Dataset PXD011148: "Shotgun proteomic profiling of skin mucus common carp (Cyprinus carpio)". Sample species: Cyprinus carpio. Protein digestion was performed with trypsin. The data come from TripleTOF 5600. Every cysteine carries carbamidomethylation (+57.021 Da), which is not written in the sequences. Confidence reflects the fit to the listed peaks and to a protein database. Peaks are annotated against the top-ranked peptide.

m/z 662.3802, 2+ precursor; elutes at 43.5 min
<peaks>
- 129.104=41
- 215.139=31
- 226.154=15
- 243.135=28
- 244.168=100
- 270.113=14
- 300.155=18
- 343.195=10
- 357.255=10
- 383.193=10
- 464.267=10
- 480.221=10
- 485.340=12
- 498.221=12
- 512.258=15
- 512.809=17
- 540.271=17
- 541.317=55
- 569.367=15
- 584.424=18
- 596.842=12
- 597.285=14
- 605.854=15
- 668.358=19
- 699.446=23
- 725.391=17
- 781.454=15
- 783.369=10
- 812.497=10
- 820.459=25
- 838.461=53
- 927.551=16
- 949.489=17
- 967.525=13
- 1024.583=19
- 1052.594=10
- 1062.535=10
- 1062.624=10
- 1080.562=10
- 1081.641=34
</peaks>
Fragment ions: 244.17 (y(2)), 541.32 (y(10)^2), 129.10 (y(1)-H2O), 1081.64 (y(10)), 215.14 (a(2)), 243.14 (b(2)), 699.45 (y(6)), 1024.58 (y(9)), 584.42 (y(5)), 300.16 (b(3)), 512.81 (y(9)^2), 540.27 (internal PDLDV), 949.49 (b(9)-H2O), 927.55 (y(8)), 270.11 (internal GPD), 967.53 (b(9)), 485.34 (y(4)), 596.84 (y(11)-H2O^2), 383.19 (internal GPDL), 357.26 (y(3))
Candidates:
1. LEGPDLDVKIPK: 99%
Modifications: none; Calculated monoisotopic mass: 1322.7446 Da; Bonds covered: 8 of 11; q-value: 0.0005; Order not shown by the fragments: L1-E2, D5-L6, P11-K12